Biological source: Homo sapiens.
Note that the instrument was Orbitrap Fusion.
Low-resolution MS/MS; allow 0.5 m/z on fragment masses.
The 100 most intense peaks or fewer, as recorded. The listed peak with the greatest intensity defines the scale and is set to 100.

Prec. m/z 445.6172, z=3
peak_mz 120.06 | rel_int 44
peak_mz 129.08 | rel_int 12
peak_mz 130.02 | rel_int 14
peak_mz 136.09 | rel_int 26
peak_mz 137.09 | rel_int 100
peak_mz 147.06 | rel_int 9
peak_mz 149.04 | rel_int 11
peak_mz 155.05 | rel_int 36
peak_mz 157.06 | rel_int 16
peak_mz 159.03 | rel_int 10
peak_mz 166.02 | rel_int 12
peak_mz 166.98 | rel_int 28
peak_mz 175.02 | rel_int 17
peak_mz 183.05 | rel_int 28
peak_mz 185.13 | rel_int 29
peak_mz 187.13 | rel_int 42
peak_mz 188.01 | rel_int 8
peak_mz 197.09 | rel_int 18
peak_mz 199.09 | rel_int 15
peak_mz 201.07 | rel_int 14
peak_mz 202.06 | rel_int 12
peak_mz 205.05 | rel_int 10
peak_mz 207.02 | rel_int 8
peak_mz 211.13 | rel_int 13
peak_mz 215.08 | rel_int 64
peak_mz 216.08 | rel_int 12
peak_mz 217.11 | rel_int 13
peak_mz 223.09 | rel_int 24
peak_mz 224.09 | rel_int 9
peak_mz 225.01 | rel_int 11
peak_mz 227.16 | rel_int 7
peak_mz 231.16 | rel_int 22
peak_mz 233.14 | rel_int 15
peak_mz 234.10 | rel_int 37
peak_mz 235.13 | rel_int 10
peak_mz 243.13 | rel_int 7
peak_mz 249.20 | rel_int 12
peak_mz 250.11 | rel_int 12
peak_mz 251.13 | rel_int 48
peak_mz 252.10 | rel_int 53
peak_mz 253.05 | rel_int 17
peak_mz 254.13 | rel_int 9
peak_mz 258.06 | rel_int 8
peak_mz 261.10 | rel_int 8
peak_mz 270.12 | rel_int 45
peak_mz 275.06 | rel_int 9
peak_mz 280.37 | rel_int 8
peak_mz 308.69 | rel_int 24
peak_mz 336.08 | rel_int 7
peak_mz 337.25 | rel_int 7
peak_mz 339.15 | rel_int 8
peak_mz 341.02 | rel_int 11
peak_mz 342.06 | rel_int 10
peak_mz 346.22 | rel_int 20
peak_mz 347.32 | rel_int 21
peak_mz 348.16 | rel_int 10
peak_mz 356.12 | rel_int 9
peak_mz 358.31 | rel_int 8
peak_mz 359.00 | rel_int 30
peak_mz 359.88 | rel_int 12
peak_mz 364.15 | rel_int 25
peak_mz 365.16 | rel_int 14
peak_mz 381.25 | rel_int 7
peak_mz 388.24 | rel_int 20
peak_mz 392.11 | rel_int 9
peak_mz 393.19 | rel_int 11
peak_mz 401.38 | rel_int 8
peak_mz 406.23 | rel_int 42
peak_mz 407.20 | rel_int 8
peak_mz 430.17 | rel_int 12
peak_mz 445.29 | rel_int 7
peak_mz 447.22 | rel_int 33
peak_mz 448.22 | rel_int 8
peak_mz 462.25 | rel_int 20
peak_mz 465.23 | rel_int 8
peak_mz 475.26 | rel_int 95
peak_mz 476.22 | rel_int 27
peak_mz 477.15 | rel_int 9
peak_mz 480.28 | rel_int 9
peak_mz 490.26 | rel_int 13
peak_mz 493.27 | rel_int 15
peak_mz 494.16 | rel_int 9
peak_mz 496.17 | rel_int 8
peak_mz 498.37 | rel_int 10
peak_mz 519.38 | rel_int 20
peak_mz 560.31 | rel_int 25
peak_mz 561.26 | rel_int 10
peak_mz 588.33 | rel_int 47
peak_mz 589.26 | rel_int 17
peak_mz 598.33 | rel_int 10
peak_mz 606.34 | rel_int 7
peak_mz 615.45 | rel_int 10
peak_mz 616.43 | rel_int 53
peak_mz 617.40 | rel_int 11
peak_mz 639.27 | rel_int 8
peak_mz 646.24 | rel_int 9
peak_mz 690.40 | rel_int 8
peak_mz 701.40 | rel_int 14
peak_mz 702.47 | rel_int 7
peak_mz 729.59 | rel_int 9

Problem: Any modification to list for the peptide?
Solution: Yes - a heavy SILAC label on K9 and a heavy SILAC label on K11.

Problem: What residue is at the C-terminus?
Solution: Lysine [K].

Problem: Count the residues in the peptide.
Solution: It has 11 residues.

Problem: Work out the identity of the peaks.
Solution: 137.09 y1-18; 475.26 b4-18; 215.08 a2; 616.43 y5; 270.12 y2; 406.23 y3; 155.05 y1; 476.22 b4-18 iso1; 308.69 y5^2+; 519.38 y4; 493.27 b4; 490.26 y8^2+; 617.40 y5 iso1; 729.59 y6; 407.20 y3 iso1; 606.34 b5; 243.13 b2

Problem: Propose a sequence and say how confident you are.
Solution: ELIHLLPIK[+8.0142]DK[+8.0142]
Estimated confidence: 99%

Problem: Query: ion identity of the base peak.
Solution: Ion y1-18 is the peak at m/z 137.09: the last residue (K), charge 1+ after loss of water.